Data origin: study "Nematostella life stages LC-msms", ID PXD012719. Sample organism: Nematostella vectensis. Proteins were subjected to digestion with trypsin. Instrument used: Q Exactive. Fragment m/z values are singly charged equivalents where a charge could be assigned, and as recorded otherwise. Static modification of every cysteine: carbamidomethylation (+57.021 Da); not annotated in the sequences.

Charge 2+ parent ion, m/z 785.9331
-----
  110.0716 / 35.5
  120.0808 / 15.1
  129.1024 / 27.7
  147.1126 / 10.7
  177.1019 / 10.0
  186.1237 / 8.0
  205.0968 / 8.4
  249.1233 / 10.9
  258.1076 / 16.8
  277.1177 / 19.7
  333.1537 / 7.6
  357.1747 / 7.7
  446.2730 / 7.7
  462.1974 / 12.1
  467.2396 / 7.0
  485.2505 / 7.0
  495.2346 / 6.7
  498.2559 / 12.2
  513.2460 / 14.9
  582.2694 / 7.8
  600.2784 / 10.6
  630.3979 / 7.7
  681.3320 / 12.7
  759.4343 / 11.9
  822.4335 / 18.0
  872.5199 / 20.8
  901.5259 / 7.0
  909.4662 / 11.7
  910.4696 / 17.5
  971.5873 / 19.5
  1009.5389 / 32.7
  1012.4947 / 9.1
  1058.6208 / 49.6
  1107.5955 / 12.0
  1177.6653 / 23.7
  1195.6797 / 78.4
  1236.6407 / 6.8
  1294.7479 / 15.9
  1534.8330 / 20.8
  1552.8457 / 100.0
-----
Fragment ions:
* 147.1126 = y1 +K
* 446.2730 = y4 +NGK
* 630.3979 = y6 +AL
* 759.4343 = y7 +E
* 872.5199 = y8 +I
* 971.5873 = y9 +V
* 1058.6208 = y10 +S
* 1195.6797 = y11 +H
* 1294.7479 = y12 +V
* 277.1177 = b2 +EF
* 513.2460 = b4 +VH
* 600.2784 = b5 +S
* 129.1024 = y1-H2O
* 1177.6653 = y11-H2O
* 495.2346 = b4-H2O
* 582.2694 = b5-H2O
* 681.3320 = b6-H2O
* 249.1233 = a2
* 485.2505 = a4
* 186.1237 = int. GK
* 110.0716 = imm. H
* 120.0808 = imm. F
Top candidate: EFVHSVIEALNGKK
ID confidence: very strong
Modifications: none; Molecular formula: C71H115N19O21; Calculated monoisotopic mass: 1569.8515 Da; Precursor mass error: +0.1 ppm; Intensity explained: 57%